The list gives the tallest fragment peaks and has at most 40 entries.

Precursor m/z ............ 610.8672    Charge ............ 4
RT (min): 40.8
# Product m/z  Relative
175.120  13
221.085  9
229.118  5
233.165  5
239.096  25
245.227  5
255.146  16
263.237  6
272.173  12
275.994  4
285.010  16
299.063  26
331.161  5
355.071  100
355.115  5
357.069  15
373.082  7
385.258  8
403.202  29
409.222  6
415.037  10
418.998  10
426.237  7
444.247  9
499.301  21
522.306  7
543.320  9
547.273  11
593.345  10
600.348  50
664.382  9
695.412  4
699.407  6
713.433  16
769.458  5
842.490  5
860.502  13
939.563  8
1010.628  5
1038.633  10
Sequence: DSKLVGVISVRDLVVFLTNLPR
Confidence in the match: 0.99
Molecular formula: C111H190N30O31
Calculated mass: 2439.4213 Da
Mass error: +7.5 ppm
Matched intensity: 35%
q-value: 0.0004
Organism: Nitrospira moscoviensis
Precursor neutral mass: 2439.440 Da
Peak labels:
- y1+, 175.120
- y2-NH3+, 255.146
- y2+, 272.173
- b3+, 331.161
- y3+, 385.258
- b4-H2O+, 426.237
- b4+, 444.247
- y4+, 499.301
- b5+, 543.320
- y5+, 600.348
- b7+, 699.407
- y6+, 713.433
- y7-H2O+, 842.490
- y7+, 860.502

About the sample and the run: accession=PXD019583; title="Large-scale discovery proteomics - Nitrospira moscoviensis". The analysed material came from Nitrospira moscoviensis. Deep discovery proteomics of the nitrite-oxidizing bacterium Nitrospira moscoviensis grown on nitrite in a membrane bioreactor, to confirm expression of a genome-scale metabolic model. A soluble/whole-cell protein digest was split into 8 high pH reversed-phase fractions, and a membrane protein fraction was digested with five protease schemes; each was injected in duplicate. Digest: trypsin. The instrument in this experiment was Q Exactive.